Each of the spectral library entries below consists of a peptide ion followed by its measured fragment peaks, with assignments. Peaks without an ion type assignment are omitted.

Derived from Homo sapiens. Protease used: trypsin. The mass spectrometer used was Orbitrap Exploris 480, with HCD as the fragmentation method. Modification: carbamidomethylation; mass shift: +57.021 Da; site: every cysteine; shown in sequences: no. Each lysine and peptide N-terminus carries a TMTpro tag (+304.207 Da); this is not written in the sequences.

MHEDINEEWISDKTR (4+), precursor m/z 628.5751
110.071 (81.9) [H immonium] | 159.092 (13.9) [W immonium] | 175.119 (8.2) [y1+] | 201.123 (5.3) [int(IS)] | 244.093 (6.9) [int(NE)] | 287.160 (31.7) [b2++] | 305.214 (9.3) [intact tag] | 351.682 (21.5) [b3++]
354.738 (11.6) [y3++] | 373.135 (4.7) [int(NEE)] | 382.136 (7.2) [int(HED)] | 400.190 (6.0) [b4-H2O++] | 408.260 (12.1) [a1+] | 409.195 (100.0) [b4++] | 436.255 (65.1) [b1+] | 455.767 (5.4) [y5++]
465.738 (4.4) [b5++] | 512.309 (5.8) [y6++] | 522.758 (7.7) [b6++] | 545.319 (7.2) [a2+] | 573.314 (20.3) [b2+] | 587.280 (5.0) [b7++] | 605.349 (9.8) [y7++] | 669.870 (9.1) [y8++]
734.392 (8.2) [y9++] | 791.413 (10.5) [y10++] | 817.382 (11.9) [b4+] | 893.501 (4.4) [y5-NH3+] | 910.527 (7.9) [y5+] | 1023.613 (4.6) [y6+]
Confidence: 99%

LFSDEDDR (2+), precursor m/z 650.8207
112.087 (13.5) [R-NH3 immonium] | 120.081 (16.1) [F immonium] | 158.092 (20.6) [y1-NH3+] | 175.119 (100.0) [y1+] | 273.119 (11.1) [y2-NH3+] | 290.146 (57.2) [y2+] | 305.214 (36.9) [intact tag] | 390.303 (8.5) [a1+]
418.299 (19.7) [b1+] | 534.216 (18.8) [y4+]
Confidence: 98%

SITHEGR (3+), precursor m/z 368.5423
110.071 (100.0) [H immonium] | 112.087 (9.2) [R-NH3 immonium] | 158.092 (13.0) [y1-NH3+] | 175.119 (29.3) [y1+] | 232.140 (31.4) [y2+] | 239.114 (11.0) [int(TH)] | 249.625 (20.1) [y4++] | 267.109 (10.4) [int(HE)]
305.215 (20.2) [intact tag] | 343.173 (4.7) [y3-H2O+] | 361.183 (36.6) [y3+] | 364.252 (8.0) [a1+] | 392.247 (61.1) [b1+] | 477.336 (9.3) [a2+] | 498.242 (26.9) [y4+] | 505.331 (18.2) [b2+]
588.367 (5.6) [b3-H2O+] | 599.290 (19.5) [y5+] | 606.379 (8.6) [b3+] | 712.372 (6.2) [y6+]
Confidence: 99%